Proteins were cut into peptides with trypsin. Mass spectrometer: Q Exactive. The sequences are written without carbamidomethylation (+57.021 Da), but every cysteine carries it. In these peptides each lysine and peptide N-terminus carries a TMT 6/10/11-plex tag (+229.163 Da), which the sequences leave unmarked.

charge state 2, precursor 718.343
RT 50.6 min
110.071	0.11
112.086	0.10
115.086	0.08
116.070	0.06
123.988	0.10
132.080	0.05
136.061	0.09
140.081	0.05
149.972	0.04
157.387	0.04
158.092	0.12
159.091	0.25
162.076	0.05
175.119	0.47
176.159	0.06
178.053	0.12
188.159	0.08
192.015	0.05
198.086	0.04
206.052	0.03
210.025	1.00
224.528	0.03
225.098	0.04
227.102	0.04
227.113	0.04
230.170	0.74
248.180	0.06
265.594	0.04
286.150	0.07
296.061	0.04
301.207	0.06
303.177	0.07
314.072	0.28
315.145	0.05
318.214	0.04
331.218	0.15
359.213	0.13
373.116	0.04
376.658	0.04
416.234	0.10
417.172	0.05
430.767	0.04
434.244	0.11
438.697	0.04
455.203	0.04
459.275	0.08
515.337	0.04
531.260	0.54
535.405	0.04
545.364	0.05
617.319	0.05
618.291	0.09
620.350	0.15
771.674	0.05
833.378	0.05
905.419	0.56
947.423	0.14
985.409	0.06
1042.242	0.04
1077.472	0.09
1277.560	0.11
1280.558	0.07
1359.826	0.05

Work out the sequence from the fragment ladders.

The precursor has m/z 718.343 and charge 2+, which gives a neutral mass of 1434.671 Da.

From a start of water plus a proton (19.018), the y ions read from the C-terminal end:
y1 175.119: +156.101 = R
y2 303.177: +128.058 = Q
y ion 905.419: +602.242 = a gap that this step does not resolve
y ion 1077.472: +172.053 = a gap that could be D + G
From the last y ion up to MH+: 358.21 = E with the terminal +229.16

Here is the b series, read from the N-terminus and starting from a proton (1.007):
b1 359.213: +358.206 = E with the terminal +229.16
b2 416.234: +57.021 = G
b3 531.260: +115.026 = a mass that would fit D
b4 618.291: +87.031 = S
b6 833.378: +215.087 = a gap that could be N + T, or Q + S
b7 947.423: +114.045 = N
Beyond the last b ion, up to the whole peptide (MH+, less water): 470.25 = a gap that this step does not resolve

From b 947.423, y 303.177 and the neutral mass: 186.09 = W

Reading, N- to C-terminus: EG{115.026}S{215.087}NWQR (unresolved stretches are given as masses).

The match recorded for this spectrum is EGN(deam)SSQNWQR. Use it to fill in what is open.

N(deam) weighs 115.027, for the gap of 115.026.
SQ weighs 215.091, for the gap of 215.087.
Its calculated mass is 1434.669 Da, and the precursor gives 1434.671.

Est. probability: 99%
Labelled peaks:
imm. R-NH3 112.086
y1-NH3 158.092
imm. W 159.091
y1 175.119
tag ion 230.170
y2-NH3 286.150
y2 303.177
a1 331.218
b1 359.213
b2 416.234
int SSQN 417.172
b3 531.260
b4 618.291
b6 833.378
y7 905.419
b7 947.423
y9 1077.472